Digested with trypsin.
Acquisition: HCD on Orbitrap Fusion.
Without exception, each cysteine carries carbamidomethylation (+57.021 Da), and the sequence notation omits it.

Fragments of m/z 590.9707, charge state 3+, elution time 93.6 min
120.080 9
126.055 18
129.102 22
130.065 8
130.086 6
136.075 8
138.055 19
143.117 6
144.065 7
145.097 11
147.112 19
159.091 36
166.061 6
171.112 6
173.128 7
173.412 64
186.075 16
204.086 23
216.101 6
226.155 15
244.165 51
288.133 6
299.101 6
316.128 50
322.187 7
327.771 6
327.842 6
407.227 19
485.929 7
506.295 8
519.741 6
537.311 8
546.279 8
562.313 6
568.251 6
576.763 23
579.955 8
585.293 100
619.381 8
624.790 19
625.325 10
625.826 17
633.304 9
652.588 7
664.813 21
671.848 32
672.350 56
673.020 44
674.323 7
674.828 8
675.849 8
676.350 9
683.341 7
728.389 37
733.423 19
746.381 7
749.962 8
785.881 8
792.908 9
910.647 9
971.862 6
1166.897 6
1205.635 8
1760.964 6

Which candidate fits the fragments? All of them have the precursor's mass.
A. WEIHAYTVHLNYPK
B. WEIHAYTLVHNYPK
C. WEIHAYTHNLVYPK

Answer: C

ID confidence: 99%
Assignments:
147.11	y1 +K
244.17	y2 +P
407.23	y3 +Y
506.30	y4 +V
619.38	y5 +L
733.42	y6 +N
1205.64	y10
671.85	y11++ +H
728.39	y12++ +I
485.93	y12+++
792.91	y13++ +E
316.13	b2 +WE
519.74	b8++
576.76	b9++ +N
633.30	b10++ +L
129.10	y1-H2O
130.09	y1-NH3
226.16	y2-H2O
568.25	b9-NH3++
624.79	b10-NH3++
674.32	b11-NH3++
288.13	a2
585.29	precursor-NH3+++
322.19	int IHA
136.08	immonium Y
159.09	immonium W
674.83	b11-NH3++ iso1